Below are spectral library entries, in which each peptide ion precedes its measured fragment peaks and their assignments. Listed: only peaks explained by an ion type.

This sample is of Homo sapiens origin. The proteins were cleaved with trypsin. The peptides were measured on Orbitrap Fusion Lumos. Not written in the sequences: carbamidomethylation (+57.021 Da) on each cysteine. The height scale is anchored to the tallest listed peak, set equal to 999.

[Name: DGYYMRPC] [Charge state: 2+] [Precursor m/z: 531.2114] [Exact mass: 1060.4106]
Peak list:
{136.075, 999} <Imm-Y>
{145.061, 29} <a2>
{173.054, 28} <b2>
{179.047, 35} <y1>
{276.101, 195} <y2>
{336.119, 114} <b3>
{432.201, 128} <y3>
{451.208, 39} <internal YMR>
{563.242, 465} <y4>
{726.304, 872} <y5>
{889.360, 73} <y6>
Est. probability: 99%

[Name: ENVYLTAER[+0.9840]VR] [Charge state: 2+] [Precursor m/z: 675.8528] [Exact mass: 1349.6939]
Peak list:
{136.075, 367} <Imm-Y>
{175.118, 302} <y1>
{215.138, 59} <internal LT>
{226.081, 473} <b2-18>
{227.065, 55} <b2-17>
{235.143, 179} <internal VY-28>
{244.092, 943} <b2>
{263.138, 118} <internal VY>
{274.187, 99} <y2>
{315.166, 65} <a3>
{325.150, 385} <b3-18>
{343.161, 536} <b3>
{431.274, 111} <y3>
{488.215, 89} <b4-18>
{560.313, 142} <y4>
{631.350, 338} <y5>
{715.378, 211} <y6-17>
{732.398, 999} <y6>
{828.456, 163} <y7-17>
{845.482, 819} <y7>
{920.434, 211} <b8>
{991.520, 245} <y8-17>
{1008.545, 755} <y8>
{1107.613, 167} <y9>
Est. probability: 90%